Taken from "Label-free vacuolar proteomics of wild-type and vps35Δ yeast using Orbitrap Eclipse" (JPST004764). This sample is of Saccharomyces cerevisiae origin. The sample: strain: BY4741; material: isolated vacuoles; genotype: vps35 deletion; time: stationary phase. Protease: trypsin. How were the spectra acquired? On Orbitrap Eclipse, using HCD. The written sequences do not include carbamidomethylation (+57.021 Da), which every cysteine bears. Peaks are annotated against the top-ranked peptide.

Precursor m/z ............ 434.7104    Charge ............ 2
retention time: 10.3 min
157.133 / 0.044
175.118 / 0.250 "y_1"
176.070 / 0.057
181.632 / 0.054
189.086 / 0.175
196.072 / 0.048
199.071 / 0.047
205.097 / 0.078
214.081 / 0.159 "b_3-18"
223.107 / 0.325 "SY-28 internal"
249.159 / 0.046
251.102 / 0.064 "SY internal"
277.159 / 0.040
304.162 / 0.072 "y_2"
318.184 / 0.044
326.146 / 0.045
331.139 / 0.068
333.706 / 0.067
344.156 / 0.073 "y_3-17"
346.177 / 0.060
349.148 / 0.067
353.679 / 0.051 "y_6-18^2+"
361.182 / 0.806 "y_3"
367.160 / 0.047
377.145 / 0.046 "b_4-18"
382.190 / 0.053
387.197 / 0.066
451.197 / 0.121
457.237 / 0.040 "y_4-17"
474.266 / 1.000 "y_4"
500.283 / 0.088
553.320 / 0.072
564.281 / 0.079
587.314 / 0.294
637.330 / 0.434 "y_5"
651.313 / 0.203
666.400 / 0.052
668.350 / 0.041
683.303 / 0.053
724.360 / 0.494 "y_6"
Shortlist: {"GSSYIGER": 0.99}
Mods: none
Elemental formula: C36H57N11O14
Error: -2.8 ppm
Organism: Saccharomyces cerevisiae
Observed mass: 867.406 Da
Residues whose order the peaks leave open: G1-S2